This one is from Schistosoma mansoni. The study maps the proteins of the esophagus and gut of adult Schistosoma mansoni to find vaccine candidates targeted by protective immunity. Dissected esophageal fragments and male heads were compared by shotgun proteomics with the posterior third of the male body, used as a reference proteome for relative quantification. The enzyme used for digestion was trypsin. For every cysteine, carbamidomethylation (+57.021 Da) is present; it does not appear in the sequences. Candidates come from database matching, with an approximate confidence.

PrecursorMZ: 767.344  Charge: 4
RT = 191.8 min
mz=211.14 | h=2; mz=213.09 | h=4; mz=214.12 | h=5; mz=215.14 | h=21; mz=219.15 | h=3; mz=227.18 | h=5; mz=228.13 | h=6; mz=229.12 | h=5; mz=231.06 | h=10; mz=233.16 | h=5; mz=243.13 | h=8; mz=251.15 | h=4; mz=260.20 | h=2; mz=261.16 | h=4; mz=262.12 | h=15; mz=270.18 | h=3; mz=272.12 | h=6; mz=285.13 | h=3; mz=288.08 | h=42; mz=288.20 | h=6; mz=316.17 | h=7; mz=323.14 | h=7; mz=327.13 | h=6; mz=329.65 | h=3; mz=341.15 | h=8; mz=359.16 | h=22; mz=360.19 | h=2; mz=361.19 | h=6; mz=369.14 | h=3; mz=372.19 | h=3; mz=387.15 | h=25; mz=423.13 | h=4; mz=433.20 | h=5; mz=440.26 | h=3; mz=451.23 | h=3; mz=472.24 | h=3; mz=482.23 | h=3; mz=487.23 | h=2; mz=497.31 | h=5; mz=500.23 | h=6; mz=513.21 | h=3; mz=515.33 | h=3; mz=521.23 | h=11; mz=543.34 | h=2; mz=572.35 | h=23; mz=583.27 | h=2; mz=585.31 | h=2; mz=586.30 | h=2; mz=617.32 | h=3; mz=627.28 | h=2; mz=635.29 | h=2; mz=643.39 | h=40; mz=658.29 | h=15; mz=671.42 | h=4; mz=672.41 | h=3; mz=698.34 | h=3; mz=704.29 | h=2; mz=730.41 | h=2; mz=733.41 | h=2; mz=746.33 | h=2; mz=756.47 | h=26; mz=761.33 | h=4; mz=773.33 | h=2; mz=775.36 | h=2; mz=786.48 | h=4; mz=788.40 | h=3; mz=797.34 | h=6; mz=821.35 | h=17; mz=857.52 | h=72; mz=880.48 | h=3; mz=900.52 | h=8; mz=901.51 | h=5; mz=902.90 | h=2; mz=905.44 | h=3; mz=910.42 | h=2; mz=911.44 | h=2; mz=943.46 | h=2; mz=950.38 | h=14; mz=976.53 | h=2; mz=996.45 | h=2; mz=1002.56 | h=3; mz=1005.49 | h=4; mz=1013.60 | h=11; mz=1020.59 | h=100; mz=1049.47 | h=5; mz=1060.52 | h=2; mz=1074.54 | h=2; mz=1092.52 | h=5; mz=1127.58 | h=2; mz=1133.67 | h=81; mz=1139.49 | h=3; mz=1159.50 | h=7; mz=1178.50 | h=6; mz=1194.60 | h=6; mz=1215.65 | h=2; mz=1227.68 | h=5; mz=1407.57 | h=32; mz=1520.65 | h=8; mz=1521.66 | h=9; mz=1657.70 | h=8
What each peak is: y2 +WR at 361.19, y3 +C at 521.23, y4 +H at 658.29, y4(2+) at 329.65, y5 +Y at 821.35, y6 +E at 950.38, y7 +V at 1049.47, y8 +E at 1178.50, y11 +GGD at 1407.57, y11(2+) at 704.29, y12 +L at 1520.65, y13 +H at 1657.70, y14(2+) +F at 902.90, b2 +EL at 243.13, b3-18 at 372.19, b4-17 at 487.23, b5-18 at 585.31, b5-17 at 586.30, a2 at 215.14, y12 M+1 at 1521.66
Shortlist:
1) ELFNVFPDNWFHLGGDEVEYHCWR 99%
Modified residues: only the fixed ones; Calculated mass: 3065.3555 Da; Matched intensity: 20%; Protein's organism: Schistosoma mansoni; Neutral mass: 3065.347 Da; Order taken from the database: E1-L2, F3-W10, G14-D16, W23-R24